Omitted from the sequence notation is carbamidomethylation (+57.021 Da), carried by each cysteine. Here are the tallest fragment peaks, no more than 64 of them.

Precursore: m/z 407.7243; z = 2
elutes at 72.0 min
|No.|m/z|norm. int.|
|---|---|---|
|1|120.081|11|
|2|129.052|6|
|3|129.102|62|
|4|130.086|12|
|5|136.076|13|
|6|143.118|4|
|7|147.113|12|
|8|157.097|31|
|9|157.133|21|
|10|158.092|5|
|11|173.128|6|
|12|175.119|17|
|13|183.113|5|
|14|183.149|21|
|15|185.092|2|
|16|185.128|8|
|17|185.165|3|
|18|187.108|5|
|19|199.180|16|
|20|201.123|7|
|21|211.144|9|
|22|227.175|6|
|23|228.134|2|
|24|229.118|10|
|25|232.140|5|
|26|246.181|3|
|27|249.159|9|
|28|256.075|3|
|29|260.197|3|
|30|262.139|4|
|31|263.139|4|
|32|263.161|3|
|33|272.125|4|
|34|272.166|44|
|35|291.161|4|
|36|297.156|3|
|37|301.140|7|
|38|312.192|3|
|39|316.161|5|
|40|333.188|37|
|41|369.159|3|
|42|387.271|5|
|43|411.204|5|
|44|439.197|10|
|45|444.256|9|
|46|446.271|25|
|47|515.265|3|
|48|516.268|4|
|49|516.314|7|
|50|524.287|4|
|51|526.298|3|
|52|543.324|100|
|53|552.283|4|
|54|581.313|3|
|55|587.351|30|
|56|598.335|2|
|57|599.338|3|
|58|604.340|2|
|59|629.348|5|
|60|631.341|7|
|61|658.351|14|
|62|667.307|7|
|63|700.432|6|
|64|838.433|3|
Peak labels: 129.10 -> a1+ | 157.10 -> b1+ | 158.09 -> y1-NH3+ | 175.12 -> y1+ | 183.15 -> int(PI-CO) | 211.14 -> int(PI) | 232.14 -> y2+ | 263.16 -> y5-H2O++ | 272.13 -> b2+ | 272.17 -> y5++ | 312.19 -> int(PIT) | 316.16 -> y3-NH3+ | 333.19 -> y3+ | 446.27 -> y4+ | 526.30 -> y5-NH3+ | 543.32 -> y5+ | 658.35 -> y6+
First choice: [Carbamyl]-LDPITGR (strong)
Modifications: carbamylation on the N-terminus
Theoretical neutral mass: 813.4345 Da
Matched intensity: 56%
Precursor neutral mass: 813.434 Da
Order not fixed by the main ion series: none

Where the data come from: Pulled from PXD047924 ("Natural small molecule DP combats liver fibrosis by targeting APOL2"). Organism of origin: Homo sapiens. The sample: strain: LX-2; material: hepatic stellate cells (live-cell labeling); comparison: 20 µM DP-PT probe versus 20 µM DP-PT probe plus 100 µM DP. The digestion used trypsin. For these measurements the instrument was Q Exactive and fragmentation was done by HCD.